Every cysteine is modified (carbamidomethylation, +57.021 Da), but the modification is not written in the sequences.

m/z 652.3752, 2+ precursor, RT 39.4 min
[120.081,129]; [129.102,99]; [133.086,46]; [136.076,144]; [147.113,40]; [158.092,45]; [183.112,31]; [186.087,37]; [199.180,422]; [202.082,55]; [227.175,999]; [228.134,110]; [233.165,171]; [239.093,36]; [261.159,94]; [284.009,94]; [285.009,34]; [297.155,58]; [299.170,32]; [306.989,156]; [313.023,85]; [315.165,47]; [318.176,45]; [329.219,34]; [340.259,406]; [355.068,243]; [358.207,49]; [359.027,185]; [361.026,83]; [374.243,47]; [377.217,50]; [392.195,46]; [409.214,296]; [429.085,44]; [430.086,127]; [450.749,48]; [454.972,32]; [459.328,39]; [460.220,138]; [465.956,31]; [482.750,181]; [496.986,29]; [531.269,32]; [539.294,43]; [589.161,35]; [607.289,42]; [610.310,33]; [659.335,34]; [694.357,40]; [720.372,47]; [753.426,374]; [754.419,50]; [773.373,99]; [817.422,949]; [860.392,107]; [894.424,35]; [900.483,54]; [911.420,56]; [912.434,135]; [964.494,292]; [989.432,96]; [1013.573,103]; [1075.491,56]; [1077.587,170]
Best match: LLLFPSM(+15.99)KPNK
Match probability: 99%
Matched intensity: 62%; Protein's organism: Homo sapiens
Fragment matches: imm F = 120.08; y1-18 = 129.10; y1 = 147.11; a2 = 199.18; b2 = 227.18; y2 = 261.16; b3 = 340.26; y3 = 358.21; int(LLF) = 374.24; y7-64^2 = 377.22; y7^2 = 409.21; y8-64^2 = 450.75; int(PSM(+15.99)K) = 460.22; y8^2 = 482.75; y9^2 = 539.29; y6 = 720.37; y7-64 = 753.43; y7 = 817.42; y8 = 964.49; y9-64 = 1013.57; y9 = 1077.59

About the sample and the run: Source species: Homo sapiens. Protein digestion was performed with trypsin. Tandem mass spectra were obtained by HCD.